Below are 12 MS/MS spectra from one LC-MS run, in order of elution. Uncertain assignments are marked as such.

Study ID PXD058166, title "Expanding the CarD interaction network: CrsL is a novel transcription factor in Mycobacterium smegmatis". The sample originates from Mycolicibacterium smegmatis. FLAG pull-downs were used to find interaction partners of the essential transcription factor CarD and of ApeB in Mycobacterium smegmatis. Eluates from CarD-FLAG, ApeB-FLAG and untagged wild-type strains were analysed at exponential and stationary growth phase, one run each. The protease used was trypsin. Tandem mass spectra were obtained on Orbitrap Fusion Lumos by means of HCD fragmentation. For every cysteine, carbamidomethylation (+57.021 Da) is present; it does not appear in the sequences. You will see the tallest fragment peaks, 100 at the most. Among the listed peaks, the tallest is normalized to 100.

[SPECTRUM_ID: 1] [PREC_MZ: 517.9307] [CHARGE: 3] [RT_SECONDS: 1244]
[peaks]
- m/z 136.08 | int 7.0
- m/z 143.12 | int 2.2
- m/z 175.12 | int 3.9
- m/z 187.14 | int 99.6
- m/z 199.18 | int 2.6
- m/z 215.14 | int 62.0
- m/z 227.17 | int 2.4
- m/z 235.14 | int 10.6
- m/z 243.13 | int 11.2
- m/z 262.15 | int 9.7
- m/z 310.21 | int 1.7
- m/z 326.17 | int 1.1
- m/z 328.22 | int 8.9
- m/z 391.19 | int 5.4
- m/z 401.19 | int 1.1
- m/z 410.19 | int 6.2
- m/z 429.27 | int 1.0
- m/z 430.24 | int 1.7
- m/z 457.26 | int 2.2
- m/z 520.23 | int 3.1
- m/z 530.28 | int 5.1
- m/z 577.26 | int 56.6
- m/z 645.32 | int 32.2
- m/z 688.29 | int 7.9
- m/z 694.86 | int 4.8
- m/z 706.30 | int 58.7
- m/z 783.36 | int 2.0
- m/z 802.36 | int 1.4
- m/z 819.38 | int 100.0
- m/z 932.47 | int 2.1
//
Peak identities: 175.12 y1 | 430.24 y8²⁺ | 530.28 y10²⁺ | 645.32 y12²⁺ | 694.86 y13²⁺ | 235.14 a2 | 136.08 Imm-Y
Best candidate: YVTEAERASGALER
Reliability: 90%
Could also be: nothing close
Further peaks fit a co-eluting peptide: TLLEGEESR, 2+, precursor 517.26. Ions: 215.14 b2 | 262.15 y2 | 328.22 b3 | 391.19 y3 | 457.26 b4 | 520.23 y4 | 577.26 y5 | 706.30 y6 | 819.38 y7 | 932.47 y8

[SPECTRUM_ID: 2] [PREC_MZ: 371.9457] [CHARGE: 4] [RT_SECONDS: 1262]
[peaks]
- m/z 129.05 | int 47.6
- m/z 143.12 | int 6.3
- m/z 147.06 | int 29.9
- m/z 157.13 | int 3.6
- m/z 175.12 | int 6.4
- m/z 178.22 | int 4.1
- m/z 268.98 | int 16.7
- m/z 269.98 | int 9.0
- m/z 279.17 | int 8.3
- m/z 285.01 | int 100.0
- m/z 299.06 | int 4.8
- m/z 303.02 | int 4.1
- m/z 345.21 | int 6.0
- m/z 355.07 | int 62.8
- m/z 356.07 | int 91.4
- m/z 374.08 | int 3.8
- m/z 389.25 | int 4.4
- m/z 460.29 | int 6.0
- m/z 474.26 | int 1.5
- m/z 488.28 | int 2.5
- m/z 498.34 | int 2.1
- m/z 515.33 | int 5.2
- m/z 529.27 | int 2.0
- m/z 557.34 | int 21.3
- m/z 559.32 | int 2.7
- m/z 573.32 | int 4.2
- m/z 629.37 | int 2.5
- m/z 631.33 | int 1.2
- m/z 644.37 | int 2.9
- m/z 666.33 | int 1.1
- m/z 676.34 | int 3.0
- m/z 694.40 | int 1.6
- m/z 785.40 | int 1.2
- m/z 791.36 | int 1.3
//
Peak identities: 175.12 y1 | 389.25 y3 | 460.29 y4 | 557.34 y5 | 279.17 y5²⁺ | 694.40 y6 | 791.36 b7
Best candidate: DFRGDTVHPATLR
Reliability: 90%
Could also be: nothing close

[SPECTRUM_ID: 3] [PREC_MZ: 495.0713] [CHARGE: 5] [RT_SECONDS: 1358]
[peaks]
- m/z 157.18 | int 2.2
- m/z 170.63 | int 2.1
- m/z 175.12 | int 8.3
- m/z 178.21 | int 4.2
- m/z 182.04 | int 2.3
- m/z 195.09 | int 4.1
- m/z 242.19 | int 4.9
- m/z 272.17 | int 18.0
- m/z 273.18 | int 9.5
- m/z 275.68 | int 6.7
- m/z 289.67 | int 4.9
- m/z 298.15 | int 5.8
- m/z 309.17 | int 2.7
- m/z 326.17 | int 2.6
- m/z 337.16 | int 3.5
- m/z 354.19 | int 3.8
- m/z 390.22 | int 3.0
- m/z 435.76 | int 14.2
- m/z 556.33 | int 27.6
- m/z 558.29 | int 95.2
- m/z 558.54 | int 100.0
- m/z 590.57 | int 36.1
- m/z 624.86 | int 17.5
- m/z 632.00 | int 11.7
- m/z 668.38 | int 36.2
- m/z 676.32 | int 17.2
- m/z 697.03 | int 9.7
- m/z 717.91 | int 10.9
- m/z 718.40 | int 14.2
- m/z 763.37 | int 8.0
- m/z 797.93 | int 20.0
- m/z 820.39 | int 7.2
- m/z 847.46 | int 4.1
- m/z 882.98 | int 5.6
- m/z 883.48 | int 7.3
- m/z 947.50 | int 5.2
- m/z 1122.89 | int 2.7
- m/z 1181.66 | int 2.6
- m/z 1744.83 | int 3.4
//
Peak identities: 175.12 y1 | 273.18 y4²⁺ | 435.76 y7²⁺ | 556.33 y9²⁺ | 624.86 y10²⁺ | 668.38 y11²⁺ | 717.91 y12²⁺ | 797.93 y13²⁺ | 847.46 y14²⁺ | 882.98 y15²⁺ | 947.50 y16²⁺ | 632.00 y16³⁺ | 242.19 b2 | 289.67 b6²⁺ | 354.19 b7²⁺ | 326.17 int(PVE) | 337.16 int(AAGH) | 883.48 y15²⁺ iso1
Best candidate: LKAAGHEAVCVSHQLPVETLRR
Reliability: 99%
Could also be: nothing close

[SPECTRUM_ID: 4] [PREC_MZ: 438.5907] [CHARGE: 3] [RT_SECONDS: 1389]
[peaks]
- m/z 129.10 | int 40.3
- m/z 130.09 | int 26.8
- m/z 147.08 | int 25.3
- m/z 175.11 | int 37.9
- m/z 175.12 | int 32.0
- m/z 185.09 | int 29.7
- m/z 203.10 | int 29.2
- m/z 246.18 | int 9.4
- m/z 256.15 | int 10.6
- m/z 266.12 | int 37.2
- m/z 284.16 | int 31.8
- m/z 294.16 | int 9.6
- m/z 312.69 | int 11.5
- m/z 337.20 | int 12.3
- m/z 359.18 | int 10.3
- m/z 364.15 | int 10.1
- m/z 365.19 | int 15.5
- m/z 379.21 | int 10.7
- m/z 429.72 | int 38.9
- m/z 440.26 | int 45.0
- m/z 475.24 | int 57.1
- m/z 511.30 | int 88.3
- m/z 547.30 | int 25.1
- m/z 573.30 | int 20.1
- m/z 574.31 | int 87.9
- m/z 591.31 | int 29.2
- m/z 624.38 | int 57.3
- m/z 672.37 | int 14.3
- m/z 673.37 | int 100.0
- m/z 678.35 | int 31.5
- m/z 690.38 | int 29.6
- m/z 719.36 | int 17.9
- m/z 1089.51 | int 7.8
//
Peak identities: 246.18 y2 | 440.26 y4 | 511.30 y5 | 256.15 y5²⁺ | 624.38 y6 | 312.69 y6²⁺ | 591.31 b5 | 690.38 b6 | 129.10 y1-H2O | 130.09 y1-NH3 | 573.30 b5-H2O | 672.37 b6-H2O | 266.12 int(AGH) | 294.16 int(GHV) | 364.15 int(FES) | 365.19 int(AGHV) | 379.21 int(LAGH)
Best candidate: KVFESVLAGHVK
Reliability: 90%
Could also be: nothing close

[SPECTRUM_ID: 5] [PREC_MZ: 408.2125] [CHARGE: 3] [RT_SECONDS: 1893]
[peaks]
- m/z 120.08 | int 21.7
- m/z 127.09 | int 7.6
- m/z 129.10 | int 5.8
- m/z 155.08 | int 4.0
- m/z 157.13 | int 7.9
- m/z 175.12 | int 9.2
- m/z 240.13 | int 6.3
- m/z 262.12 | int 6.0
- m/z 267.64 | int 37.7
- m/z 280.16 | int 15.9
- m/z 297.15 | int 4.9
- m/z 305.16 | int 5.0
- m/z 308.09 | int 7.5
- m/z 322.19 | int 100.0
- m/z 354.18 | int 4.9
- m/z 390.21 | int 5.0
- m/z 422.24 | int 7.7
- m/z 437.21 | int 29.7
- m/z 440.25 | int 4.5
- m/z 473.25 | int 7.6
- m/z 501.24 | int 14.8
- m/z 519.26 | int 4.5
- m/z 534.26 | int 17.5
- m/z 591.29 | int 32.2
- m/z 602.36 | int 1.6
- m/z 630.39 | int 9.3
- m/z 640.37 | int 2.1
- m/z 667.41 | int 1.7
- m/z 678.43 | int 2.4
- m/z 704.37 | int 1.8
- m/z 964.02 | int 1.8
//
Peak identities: 175.12 y1 | 322.19 y2 | 437.21 y3 | 534.26 y4 | 267.64 y4²⁺ | 591.29 y5 | 704.37 y6 | 519.26 b5 | 305.16 y2-NH3 | 240.13 b2-H2O | 297.15 b3-H2O | 354.18 b4-H2O | 501.24 b5-H2O | 127.09 int(GP-CO) | 155.08 int(GP) | 262.12 int(GGF) | 390.21 int(KGGF) | 120.08 Imm-F
Best candidate: EKGGFLGPDFR
Reliability: 99%
Could also be: nothing close

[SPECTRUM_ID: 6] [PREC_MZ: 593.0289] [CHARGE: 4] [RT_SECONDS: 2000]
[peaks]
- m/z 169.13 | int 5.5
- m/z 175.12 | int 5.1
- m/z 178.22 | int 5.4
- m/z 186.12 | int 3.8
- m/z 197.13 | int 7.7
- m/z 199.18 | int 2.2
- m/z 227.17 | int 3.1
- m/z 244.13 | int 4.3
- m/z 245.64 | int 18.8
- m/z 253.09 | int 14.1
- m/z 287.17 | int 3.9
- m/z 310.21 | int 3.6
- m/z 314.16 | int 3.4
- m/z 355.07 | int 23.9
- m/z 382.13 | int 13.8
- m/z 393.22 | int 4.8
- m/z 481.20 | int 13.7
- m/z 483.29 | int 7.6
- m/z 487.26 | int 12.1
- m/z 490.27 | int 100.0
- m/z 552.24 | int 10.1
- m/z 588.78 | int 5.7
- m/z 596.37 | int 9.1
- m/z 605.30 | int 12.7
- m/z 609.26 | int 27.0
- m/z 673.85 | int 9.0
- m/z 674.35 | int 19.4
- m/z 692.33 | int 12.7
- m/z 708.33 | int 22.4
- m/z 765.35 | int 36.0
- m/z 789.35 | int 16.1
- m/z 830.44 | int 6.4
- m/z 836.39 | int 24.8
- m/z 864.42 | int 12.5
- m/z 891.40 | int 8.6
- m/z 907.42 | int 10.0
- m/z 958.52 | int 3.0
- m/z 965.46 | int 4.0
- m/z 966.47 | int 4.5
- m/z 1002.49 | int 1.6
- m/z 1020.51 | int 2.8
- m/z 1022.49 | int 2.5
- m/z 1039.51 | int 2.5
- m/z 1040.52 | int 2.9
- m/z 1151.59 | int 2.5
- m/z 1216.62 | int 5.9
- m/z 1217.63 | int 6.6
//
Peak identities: 175.12 y1 | 487.26 y4 | 244.13 y4²⁺ | 789.35 b12²⁺ | 891.40 b14²⁺ | 314.16 y6-H2O²⁺
Best candidate: CRVQFEERVEDEFGTPQSR
Reliability: 60%
Could also be: other, probability 40%
Further peaks fit a co-eluting peptide: DHEVAGVGVTGKPVIAGSSDPAFR, 4+, precursor 592.31. Ions: 253.09 b2 | 382.13 b3 | 393.22 y3 | 481.20 b4 | 490.27 y4 | 552.24 b5 | 605.30 y5 | 609.26 b6 | 692.33 y6 | 708.33 b7 | 765.35 b8 | 836.39 y8 | 864.42 b9 | 907.42 y9 | 965.46 b10 | 1020.51 y10 | 1022.49 b11 | 1216.62 y12

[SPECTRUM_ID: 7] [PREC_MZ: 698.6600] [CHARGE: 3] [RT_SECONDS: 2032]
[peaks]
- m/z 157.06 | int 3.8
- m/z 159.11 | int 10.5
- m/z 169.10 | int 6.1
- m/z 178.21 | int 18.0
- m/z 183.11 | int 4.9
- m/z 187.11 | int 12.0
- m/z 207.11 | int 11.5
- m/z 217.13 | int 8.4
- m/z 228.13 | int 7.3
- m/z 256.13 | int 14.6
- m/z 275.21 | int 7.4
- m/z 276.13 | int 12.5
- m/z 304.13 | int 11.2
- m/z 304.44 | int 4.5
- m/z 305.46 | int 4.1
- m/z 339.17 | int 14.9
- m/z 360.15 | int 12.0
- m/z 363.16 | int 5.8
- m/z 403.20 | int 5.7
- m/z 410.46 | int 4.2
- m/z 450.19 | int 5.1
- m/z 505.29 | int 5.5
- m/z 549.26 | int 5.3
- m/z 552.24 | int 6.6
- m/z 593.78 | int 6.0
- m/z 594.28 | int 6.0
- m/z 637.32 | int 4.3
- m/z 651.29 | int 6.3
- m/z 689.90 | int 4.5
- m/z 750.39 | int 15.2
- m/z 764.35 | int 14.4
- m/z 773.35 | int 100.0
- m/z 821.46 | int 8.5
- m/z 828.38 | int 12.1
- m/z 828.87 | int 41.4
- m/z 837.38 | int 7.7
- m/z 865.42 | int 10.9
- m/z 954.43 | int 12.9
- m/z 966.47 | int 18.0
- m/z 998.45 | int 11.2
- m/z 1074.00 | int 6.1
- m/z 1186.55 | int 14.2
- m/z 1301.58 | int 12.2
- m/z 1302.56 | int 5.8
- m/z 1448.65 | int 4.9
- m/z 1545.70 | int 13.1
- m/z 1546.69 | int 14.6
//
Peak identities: 275.21 y2 | 505.29 y4 | 750.39 y7 | 865.42 y8 | 966.47 y9 | 1186.55 y11 | 593.78 y11²⁺ | 1301.58 y12 | 651.29 y12²⁺ | 1448.65 y13 | 1545.70 y14 | 773.35 y14²⁺ | 837.38 y15²⁺ | 954.43 y17²⁺ | 187.11 b2 | 549.26 b5 | 764.35 y14-H2O²⁺ | 828.38 y15-H2O²⁺ | 828.87 y15-NH3²⁺ | 169.10 b2-H2O | 256.13 b3-H2O | 403.20 b4-H2O | 159.11 a2 | 276.13 int(FQ) | 360.15 int(PFD) | 363.16 int(SFQ) | 450.19 int(SSFQ) | 594.28 y11²⁺ iso1 | 1546.69 y14 iso1
Best candidate: VSSFQPFDGYTDSSATEKK
Reliability: 99%
Could also be: nothing close

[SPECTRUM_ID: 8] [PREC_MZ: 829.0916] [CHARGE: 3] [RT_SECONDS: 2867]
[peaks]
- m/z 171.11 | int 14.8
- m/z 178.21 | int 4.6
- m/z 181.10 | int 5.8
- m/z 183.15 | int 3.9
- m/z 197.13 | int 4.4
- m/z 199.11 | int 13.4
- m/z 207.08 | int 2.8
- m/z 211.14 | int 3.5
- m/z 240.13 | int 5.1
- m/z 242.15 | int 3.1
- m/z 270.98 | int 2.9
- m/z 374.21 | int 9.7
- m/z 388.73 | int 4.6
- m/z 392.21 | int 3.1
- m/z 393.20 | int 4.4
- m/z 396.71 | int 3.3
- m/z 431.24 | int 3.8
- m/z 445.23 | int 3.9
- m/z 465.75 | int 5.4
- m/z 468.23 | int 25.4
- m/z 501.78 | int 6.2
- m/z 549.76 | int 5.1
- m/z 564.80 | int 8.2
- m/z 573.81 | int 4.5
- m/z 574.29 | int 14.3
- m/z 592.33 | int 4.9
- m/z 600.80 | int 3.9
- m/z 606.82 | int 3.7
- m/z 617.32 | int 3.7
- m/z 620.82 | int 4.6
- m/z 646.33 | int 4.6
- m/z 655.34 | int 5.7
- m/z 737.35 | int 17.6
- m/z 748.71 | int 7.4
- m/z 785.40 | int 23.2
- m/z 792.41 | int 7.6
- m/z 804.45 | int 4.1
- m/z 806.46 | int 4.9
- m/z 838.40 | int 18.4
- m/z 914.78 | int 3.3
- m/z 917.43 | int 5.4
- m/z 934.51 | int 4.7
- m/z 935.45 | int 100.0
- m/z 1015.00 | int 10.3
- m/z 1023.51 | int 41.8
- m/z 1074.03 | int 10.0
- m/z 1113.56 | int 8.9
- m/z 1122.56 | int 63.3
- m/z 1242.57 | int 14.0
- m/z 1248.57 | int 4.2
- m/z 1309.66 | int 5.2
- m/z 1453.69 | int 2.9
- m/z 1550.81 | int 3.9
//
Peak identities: 374.21 y3 | 574.29 y5 | 737.35 y6 | 838.40 y7 | 935.45 y8 | 468.23 y8²⁺ | 549.76 y9²⁺ | 1242.57 y11 | 1023.51 y18²⁺ | 1074.03 y19²⁺ | 1122.56 y20²⁺ | 748.71 y20³⁺ | 242.15 b3 | 1550.81 b15 | 1015.00 y18-NH3²⁺ | 1113.56 y20-H2O²⁺ | 171.11 int(IG) | 181.10 int(PT-H2O) | 183.15 int(LP-CO) | 199.11 int(PT) | 211.14 int(LP)
Best candidate: GALPTPPRGWPIGSYPTYAEAQR
Reliability: 90%
Could also be: nothing close

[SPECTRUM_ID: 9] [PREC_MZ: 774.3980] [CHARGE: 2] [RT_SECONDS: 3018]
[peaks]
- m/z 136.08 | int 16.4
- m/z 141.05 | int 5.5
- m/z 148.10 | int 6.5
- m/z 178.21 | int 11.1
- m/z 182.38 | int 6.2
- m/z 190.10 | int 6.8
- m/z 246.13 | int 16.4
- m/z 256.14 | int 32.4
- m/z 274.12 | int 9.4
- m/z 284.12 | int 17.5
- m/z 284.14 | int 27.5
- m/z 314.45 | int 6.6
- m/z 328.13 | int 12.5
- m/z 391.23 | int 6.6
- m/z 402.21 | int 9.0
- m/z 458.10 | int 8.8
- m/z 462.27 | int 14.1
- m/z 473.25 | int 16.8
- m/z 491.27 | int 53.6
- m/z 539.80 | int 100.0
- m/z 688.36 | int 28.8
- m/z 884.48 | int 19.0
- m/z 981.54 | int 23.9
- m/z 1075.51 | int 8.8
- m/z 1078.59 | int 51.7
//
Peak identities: 462.27 y4 | 688.36 y6 | 884.48 y8 | 981.54 y9 | 491.27 y9²⁺ | 1078.59 y10 | 539.80 y10²⁺ | 284.12 b3 | 256.14 int(PW-CO) | 284.14 int(PW) | 391.23 int(PPPV)
Best candidate: GEPWPPPVPEPAFK
Reliability: 90%
Could also be: nothing close

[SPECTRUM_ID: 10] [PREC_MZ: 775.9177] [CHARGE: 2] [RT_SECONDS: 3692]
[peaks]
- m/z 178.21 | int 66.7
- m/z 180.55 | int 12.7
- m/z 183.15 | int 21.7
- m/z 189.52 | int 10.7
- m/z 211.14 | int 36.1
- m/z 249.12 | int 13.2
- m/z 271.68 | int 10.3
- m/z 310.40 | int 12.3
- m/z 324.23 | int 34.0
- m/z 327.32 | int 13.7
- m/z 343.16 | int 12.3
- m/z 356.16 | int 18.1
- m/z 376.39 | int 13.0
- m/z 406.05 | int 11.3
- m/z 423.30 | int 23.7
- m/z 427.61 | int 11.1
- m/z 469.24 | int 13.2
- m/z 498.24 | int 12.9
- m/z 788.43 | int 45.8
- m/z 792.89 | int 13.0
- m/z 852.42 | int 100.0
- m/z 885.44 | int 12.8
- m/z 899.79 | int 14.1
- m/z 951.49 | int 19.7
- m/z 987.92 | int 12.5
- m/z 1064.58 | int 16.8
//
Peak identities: 498.24 y4 | 852.42 y8 | 951.49 y9 | 1064.58 y10 | 788.43 y8-CH4SO | 356.16 b3-H2O | 469.24 b4-H2O | 249.12 a2 | 324.23 int(PIL) | 423.30 int(PILV)
Best candidate: EFPILVPTGVGFM(ox)K
Reliability: 90%
Could also be: nothing close

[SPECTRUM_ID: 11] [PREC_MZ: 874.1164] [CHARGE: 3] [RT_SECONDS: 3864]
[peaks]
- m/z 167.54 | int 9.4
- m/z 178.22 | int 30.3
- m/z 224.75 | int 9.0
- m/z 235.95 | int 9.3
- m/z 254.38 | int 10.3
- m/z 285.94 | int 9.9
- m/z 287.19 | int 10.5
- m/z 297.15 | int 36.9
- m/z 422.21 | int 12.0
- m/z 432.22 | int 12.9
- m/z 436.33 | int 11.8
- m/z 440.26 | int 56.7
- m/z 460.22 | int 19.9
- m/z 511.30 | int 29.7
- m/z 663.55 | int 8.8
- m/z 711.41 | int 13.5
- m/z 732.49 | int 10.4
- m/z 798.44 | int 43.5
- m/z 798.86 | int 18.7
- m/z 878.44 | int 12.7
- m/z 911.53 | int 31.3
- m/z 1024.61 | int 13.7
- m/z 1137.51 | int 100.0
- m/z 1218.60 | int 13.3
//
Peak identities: 440.26 y4 | 511.30 y5 | 711.41 y7 | 798.44 y8 | 911.53 y9 | 1024.61 y10 | 1137.51 b12 | 798.86 b16²⁺ | 297.15 int(PAQ) | 460.22 int(PAQY)
Best candidate: (ac)-TATDDAVGGHAVPAQYLLSSLAPAPR
Reliability: 90%
Could also be: nothing close

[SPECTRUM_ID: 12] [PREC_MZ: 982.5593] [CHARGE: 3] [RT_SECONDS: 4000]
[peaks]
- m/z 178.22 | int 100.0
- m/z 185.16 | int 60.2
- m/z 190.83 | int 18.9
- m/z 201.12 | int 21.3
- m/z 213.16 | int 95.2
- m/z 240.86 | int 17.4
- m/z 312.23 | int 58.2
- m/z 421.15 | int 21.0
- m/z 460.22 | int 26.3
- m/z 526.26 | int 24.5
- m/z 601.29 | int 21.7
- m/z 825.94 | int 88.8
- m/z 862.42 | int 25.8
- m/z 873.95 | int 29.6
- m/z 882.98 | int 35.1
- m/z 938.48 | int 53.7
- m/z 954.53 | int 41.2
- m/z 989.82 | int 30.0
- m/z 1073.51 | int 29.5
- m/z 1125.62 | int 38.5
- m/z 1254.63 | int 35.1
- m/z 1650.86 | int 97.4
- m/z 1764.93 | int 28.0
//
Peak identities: 1254.63 y12 | 1650.86 y16 | 825.94 y16²⁺ | 213.16 b2 | 312.23 b3 | 938.48 y8-NH3 | 185.16 a2 | 201.12 int(VT)
Best candidate: IVVIGSGATAVTLIPSLVNGGAAHVTMLQR
Reliability: 60%
Could also be: other, probability 40%